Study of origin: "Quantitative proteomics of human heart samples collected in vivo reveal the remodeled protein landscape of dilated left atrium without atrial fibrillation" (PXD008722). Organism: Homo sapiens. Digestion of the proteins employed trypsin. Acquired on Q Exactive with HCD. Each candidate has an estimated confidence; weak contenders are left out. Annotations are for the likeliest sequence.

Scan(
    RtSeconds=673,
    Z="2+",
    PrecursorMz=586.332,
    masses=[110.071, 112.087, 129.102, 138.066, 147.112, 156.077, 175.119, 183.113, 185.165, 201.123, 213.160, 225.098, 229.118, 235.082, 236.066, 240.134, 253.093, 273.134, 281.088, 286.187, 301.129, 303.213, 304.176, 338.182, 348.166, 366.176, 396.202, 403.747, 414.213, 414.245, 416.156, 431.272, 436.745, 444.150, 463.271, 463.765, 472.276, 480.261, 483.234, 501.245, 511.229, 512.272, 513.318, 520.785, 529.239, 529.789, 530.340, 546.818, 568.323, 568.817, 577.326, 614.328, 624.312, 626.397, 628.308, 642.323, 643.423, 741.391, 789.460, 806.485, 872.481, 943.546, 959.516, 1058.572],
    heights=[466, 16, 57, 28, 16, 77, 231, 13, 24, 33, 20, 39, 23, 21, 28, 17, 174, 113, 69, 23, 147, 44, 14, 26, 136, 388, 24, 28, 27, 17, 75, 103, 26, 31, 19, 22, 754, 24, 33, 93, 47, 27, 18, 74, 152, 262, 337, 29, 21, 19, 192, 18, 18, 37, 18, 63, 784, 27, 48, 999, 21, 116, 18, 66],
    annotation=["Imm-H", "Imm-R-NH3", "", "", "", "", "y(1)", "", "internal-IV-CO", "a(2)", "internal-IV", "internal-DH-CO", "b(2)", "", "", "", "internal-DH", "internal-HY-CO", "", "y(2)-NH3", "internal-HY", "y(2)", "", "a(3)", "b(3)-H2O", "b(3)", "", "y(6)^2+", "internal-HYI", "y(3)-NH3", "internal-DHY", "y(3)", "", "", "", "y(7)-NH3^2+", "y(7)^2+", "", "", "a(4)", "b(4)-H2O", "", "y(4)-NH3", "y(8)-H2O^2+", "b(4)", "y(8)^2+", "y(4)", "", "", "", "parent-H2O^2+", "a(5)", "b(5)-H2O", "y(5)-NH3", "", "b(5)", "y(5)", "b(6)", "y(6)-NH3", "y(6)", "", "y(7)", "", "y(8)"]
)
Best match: IDHYIVQKR, 99%
Mods: none; Chemical formula: C53H86N16O14; Monoisotopic mass: 1170.6509 Da; Intensity explained: 91%; Cleavages seen: 8 of 8; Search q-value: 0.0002; Protein match: Titin (TTN, Q8WZ42); Residues: 22514-22522; Order not shown by the fragments: none